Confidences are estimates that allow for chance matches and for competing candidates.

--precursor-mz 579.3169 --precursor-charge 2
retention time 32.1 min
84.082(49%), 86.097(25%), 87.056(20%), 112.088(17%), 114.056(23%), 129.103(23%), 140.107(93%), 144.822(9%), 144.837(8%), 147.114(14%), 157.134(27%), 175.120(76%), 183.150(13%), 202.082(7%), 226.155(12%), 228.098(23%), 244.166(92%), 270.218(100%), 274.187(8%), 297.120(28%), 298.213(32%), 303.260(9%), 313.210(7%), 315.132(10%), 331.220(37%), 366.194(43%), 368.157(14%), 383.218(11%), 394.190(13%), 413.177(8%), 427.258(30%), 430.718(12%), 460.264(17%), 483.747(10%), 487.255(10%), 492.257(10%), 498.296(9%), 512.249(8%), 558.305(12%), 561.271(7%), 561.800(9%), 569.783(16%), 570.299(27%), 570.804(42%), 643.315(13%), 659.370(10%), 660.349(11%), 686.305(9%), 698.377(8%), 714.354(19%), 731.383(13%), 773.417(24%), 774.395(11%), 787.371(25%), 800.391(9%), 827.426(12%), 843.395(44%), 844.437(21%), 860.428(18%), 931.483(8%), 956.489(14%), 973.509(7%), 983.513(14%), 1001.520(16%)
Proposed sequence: K(prop)LEAAEERR, 0.85
Share of listed intensity explained: 49% | Cleavages seen: 7 of 8 | Measured neutral mass: 1156.619 Da | Order not shown by the fragments: A5-E6
Peaks accounted for: 86.097 = imm. L/I; 112.088 = imm. R-NH3; 157.134 = a1; 175.120 = y1; 270.218 = a2; 298.213 = b2; 313.210 = y2-H2O; 331.220 = y2; 366.194 = y6++; 427.258 = b3; 430.718 = y7++; 460.264 = y3; 483.747 = b8-NH3++; 487.255 = y8++; 492.257 = b8++; 498.296 = b4; 570.804 = p-NH3++; 643.315 = y5-NH3; 660.349 = y5; 698.377 = b6; 714.354 = y6-NH3; 731.383 = y6; 827.426 = b7; 843.395 = y7-NH3; 860.428 = y7; 956.489 = y8-NH3; 973.509 = y8; 983.513 = b8

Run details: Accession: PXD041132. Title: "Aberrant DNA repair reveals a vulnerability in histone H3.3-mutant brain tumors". Origin (species): Homo sapiens. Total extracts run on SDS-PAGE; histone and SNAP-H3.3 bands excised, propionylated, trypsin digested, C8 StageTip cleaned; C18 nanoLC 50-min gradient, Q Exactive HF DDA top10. Sample details: strain: U2OS; material: cells (histone gel bands from total extract). The peptides result from digestion with trypsin. MS instrument: Q Exactive HF | fragmentation: HCD.